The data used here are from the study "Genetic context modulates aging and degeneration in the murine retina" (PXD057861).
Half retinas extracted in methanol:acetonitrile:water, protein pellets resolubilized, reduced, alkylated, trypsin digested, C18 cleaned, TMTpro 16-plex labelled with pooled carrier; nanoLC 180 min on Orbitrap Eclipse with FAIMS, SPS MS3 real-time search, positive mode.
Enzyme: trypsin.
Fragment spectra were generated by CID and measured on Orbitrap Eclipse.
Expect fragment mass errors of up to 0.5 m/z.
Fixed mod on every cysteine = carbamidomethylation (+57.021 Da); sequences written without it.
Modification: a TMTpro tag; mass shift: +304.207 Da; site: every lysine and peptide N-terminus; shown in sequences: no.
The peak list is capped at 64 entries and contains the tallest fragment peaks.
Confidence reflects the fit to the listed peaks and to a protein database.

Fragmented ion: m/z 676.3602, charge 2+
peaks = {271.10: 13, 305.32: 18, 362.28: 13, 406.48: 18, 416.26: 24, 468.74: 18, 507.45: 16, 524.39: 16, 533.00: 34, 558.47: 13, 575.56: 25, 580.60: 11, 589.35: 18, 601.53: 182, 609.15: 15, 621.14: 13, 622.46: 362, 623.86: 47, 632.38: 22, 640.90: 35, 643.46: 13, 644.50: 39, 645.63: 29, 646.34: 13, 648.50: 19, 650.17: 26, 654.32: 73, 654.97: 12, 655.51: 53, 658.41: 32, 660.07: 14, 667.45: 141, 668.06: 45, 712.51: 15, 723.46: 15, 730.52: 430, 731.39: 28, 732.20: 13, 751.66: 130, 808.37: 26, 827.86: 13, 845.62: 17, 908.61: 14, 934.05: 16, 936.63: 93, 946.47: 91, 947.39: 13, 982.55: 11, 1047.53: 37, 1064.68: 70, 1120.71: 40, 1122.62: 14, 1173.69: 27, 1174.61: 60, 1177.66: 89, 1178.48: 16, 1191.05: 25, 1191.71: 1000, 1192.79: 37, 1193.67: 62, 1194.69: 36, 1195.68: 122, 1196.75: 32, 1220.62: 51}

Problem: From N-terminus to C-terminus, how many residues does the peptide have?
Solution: Number of residues: 9.

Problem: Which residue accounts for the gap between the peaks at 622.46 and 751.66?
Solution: The separation is 129.20, consistent with glutamate (E) at residue mass 129.04.

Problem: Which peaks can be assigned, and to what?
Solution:
mz,ion
730.52,y(6)
622.46,b(3)
601.53,y(5)
667.45,prec-H2O(2+)
751.66,b(4)
936.63,b(6)
946.47,y(8)
1177.66,b(8)
1064.68,b(7)
1047.53,b(7)-NH3
731.39,y(6) isotope
416.26,y(3)
1178.48,b(8) isotope
947.39,y(8) isotope

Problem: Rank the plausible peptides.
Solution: TTDEGQQLR
Probability: 99%

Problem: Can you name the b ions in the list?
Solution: b3, b4, b6, b7 and b8.

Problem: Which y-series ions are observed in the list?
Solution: y3, y5, y6 and y8.